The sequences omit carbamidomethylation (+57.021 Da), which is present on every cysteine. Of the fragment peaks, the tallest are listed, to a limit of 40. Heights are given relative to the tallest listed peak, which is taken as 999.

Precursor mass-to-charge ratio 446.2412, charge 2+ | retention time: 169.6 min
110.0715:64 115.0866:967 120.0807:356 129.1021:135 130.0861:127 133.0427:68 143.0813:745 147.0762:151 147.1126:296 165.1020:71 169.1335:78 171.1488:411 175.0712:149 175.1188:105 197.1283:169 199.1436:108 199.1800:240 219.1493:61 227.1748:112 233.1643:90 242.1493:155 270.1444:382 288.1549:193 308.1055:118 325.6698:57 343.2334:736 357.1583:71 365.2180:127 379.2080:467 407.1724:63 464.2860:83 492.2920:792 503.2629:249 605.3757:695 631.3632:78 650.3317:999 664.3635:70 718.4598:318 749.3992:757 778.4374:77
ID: (carb)-VVFCPVK
P(correct): 0.99
Formula: C41H66N10O10S | Precursor error: -0.6 ppm | Share of listed intensity explained: 56% | Protein: SUMO-activating enzyme subunit 1 (SAE1, Q9UBE0) | Position in protein: 211-217
Assigned peaks: {"650.3317": "y5", "115.0866": "a1", "749.3992": "y6", "143.0813": "b1", "343.2334": "y3", "120.0807": "imm. F", "147.1126": "y1", "503.2629": "y4", "197.1283": "PV internal", "242.1493": "b2", "129.1021": "y1-H2O", "130.0861": "y1-NH3", "308.1055": "FC internal", "169.1335": "PV-CO internal", "357.1583": "CPV internal", "133.0427": "imm. C(cam)", "407.1724": "VFC internal", "325.6698": "y5++"}

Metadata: This sample is of Homo sapiens origin. Sample conditions: material: cell line; strain: 59M. Cleavage enzyme: trypsin. The technique used to fragment the peptides was HCD.